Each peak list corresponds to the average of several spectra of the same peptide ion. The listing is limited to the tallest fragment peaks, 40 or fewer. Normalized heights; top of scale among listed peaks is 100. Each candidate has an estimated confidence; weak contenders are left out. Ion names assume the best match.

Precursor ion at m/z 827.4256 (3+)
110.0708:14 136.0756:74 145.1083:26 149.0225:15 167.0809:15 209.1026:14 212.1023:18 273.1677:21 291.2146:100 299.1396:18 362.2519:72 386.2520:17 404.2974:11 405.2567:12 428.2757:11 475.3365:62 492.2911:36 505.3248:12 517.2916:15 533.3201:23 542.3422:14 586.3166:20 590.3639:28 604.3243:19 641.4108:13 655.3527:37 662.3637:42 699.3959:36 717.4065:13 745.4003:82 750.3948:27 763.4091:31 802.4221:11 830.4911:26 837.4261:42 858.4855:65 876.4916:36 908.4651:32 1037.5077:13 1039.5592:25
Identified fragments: 291.2146 = y1; 362.2519 = y2; 475.3365 = y3; 590.3639 = y4; 750.3948 = y5; 837.4261 = y6; 908.4651 = y7; 1037.5077 = y8; 273.1677 = b1; 386.2520 = b2; 533.3201 = b3; 662.3637 = b4; 763.4091 = b5; 876.4916 = b6; 1039.5592 = b7; 745.4003 = b5-H2O; 858.4855 = b6-H2O; 505.3248 = a3; 136.0756 = imm. Y; 145.1083 = whole tag
Call: (+144.10)-QIFETIYYGALEASC(+57.02)DLAK(+144.10) - almost certain, 99%
Modified residues: an iTRAQ 4-plex tag on the N-terminus, carbamidomethylation on C15 and an iTRAQ 4-plex tag on K19; Monoisotopic mass: 2479.2548 Da; Matched intensity: 70%; Bonds covered: 15 of 18; Order taken from the database: Y8-L11

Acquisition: Sample species: Plasmodium falciparum. Fragmentation was carried out by HCD.